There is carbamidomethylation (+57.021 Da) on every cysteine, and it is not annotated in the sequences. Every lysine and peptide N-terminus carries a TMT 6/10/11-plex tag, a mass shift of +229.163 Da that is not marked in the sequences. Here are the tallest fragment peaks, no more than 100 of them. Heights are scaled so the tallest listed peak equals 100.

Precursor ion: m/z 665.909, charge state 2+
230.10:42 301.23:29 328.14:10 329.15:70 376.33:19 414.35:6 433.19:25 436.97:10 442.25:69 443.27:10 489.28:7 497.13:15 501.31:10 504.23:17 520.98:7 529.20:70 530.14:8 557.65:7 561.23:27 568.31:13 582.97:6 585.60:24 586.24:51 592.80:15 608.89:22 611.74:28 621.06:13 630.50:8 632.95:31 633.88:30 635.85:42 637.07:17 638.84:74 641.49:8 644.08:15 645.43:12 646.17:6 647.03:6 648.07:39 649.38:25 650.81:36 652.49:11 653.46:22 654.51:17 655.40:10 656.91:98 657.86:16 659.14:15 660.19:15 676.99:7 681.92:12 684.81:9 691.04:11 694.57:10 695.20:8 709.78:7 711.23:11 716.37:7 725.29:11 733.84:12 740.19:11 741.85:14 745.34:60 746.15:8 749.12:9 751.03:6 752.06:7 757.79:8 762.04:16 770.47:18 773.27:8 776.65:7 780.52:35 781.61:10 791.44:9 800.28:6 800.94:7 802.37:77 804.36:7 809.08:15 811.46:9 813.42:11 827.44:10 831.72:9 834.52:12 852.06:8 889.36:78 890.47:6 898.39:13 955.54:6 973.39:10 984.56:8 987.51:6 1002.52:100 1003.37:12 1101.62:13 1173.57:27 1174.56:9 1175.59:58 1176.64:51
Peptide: VLSGPSGAGK
Certainty: 99%
Modifications: only the fixed ones
Molecular formula: C53[13C]8H105N13[15N]2O17
Theoretical neutral mass: 1329.8022 Da
Cleavages seen: 8 of 9
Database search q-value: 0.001
Protein: Guanylate kinase (GUK1, Q16774)
Protein positions: 8-17
Protein's organism: Homo sapiens
Observed mass: 1329.803 Da
Cleavage: one end was not made by the enzyme
Order not shown by the fragments: P5-S6
Assignments: y2 at 433.19 | y3 at 504.23 | y4 at 561.23 | y6 at 745.34 | y7 at 802.37 | y8 at 889.36 | y9 at 1002.52 | b1 at 329.15 | b2 at 442.25 | b3 at 529.20 | b4 at 586.24 | b6 at 770.47 | b7 at 827.44 | b8 at 898.39 | b9 at 955.54 | y9-H2O at 984.56 | b4-H2O at 568.31 | a1 at 301.23 | a2 at 414.35 | a3 at 501.31 | precursor-H2O++ at 656.91 | b2 isotope at 443.27 | b3 isotope at 530.14 | y6 isotope at 746.15 | y8 isotope at 890.47 | y9 isotope at 1003.37

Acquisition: Taxonomy: Homo sapiens. Proteolytic enzyme: trypsin. Fragment spectra were generated by CID and measured on Orbitrap Fusion. The fragment scans are low resolution (about ±0.5 m/z).